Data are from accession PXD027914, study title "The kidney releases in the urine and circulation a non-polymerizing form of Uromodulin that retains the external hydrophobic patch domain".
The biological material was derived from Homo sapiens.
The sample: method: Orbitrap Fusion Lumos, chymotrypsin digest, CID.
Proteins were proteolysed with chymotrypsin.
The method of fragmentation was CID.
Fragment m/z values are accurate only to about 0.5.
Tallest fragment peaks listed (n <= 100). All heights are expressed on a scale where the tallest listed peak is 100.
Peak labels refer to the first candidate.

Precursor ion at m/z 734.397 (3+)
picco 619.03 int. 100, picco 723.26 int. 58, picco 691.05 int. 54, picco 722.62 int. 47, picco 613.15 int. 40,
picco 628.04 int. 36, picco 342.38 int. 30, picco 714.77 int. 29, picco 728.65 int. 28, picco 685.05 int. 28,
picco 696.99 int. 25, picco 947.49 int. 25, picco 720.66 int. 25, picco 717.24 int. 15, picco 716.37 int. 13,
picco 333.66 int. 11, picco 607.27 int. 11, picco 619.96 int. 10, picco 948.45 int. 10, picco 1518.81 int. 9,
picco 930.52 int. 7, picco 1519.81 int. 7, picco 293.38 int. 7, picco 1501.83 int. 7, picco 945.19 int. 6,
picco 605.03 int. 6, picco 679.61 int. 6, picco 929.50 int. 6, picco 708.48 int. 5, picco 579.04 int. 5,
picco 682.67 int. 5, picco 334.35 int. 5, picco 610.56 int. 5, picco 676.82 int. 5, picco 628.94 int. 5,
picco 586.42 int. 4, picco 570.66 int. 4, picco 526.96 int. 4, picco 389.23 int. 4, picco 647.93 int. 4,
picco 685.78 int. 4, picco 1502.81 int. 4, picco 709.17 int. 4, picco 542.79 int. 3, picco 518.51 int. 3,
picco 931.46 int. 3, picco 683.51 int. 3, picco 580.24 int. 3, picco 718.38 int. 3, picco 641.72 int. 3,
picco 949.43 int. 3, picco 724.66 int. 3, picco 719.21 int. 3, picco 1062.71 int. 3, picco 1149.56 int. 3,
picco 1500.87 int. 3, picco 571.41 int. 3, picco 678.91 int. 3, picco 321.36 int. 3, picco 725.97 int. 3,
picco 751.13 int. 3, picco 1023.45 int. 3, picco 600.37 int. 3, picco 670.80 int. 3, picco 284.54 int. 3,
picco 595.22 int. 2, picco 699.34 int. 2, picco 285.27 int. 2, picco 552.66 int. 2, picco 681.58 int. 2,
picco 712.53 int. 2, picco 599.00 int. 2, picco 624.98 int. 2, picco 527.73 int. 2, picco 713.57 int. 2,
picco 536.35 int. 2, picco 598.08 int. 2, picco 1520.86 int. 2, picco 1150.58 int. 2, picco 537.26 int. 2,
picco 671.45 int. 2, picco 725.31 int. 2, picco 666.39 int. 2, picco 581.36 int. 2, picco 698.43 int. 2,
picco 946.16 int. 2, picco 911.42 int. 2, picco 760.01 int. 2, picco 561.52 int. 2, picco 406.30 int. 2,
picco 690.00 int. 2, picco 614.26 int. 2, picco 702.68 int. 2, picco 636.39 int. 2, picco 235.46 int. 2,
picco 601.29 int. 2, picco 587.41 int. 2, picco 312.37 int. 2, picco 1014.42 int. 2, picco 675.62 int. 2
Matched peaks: 947.49 y8 | 1149.56 y10 +SD | 1518.81 y13 +QLK | 945.19 y16(2+) +RVD | 342.38 b5(2+) | 628.04 b10(2+) | 691.05 b17(3+) | 929.50 y8-18 | 930.52 y8-17 | 619.03 b15(3+) or b10-18(2+) | 685.05 b17-18(3+) or b17-17(3+) | 728.65 precursor-18(3+) | 931.46 y8-17 iso1 | 948.45 y8 iso1 | 1150.58 y10 iso1 | 1519.81 y13 iso1
Proposed peptide: RRRVDQLKSDQSRLDSEL
Confidence in the match: 99%
Modified residues: none
Elemental formula: C89H157N33O32
Backbone bonds with an ion: 5 of 17
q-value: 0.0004
Protein's organism: Homo sapiens
Measured neutral mass: 2200.169 Da